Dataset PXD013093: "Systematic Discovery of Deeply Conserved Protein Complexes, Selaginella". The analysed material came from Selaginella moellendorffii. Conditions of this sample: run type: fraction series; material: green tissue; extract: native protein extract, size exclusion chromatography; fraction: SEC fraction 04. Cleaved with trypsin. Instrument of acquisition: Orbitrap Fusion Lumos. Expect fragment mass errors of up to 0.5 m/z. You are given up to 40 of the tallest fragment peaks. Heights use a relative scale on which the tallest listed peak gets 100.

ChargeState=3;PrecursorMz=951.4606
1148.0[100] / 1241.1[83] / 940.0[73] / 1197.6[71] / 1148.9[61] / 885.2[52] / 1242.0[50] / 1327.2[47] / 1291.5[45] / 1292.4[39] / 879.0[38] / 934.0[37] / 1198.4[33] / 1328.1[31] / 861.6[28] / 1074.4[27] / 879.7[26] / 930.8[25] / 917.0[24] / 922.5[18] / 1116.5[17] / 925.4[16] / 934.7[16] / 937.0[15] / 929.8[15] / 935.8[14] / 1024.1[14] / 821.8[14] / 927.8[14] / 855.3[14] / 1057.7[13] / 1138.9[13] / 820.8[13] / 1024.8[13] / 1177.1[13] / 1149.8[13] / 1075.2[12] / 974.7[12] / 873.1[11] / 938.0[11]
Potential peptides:
1. AEATSVM(ox)TTIEILATHSADEEYLGQR, probability 60%
Precursor neutral mass: 2851.360 Da
What each peak is: b18++ 922.5 | y19++ 1074.4 | y20++ 1148.0 | y21++ 1197.6 | y22++ 1241.1 | y23++ 1291.5